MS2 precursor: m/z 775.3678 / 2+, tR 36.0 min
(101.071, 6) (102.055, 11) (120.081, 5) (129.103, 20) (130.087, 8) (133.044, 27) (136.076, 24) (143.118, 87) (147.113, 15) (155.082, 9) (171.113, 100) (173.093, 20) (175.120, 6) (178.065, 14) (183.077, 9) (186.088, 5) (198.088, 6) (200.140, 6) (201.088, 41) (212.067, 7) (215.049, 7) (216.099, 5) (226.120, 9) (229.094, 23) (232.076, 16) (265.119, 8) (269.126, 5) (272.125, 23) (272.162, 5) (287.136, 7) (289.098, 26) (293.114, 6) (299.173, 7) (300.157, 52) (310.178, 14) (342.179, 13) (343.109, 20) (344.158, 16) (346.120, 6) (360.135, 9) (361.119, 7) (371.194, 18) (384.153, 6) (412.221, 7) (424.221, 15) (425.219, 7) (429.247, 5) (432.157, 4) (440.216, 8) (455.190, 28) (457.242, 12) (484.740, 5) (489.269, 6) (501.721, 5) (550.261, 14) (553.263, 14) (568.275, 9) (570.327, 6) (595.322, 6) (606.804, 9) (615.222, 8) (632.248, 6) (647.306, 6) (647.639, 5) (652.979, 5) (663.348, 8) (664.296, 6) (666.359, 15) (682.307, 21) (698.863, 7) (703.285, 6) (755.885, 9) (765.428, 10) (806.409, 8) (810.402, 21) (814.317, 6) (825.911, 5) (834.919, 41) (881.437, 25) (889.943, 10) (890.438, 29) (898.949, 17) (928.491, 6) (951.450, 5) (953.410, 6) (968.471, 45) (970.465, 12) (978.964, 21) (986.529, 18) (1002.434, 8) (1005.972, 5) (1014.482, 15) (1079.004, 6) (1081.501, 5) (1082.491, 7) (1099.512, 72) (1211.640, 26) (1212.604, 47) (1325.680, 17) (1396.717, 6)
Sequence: YETNNYVAGISYR 90%
Modified residues: none
Formula: C69H100N18O23
Calculated monoisotopic mass: 1548.7209 Da
Precursor error: +0.1 ppm
Peak assignments: 102.055 is Imm-E | 136.076 is Imm-Y | 175.120 is y1 | 265.119 is a2 | 293.114 is b2 | 425.219 is y3 | 595.322 is y5 | 666.359 is y6 | 765.428 is y7 | 928.491 is y8

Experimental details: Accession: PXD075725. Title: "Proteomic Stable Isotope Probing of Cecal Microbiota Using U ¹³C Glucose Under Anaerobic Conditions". Conditions of this sample: organism: mouse cecal microbiota; treatment: 100% U-13C glucose labelling; medium: deoxygenated M9 medium with 0.3 g/L sodium thioglycolate; setting: anaerobic incubation. The digestion used trypsin. Measured on Orbitrap Fusion Lumos (HCD).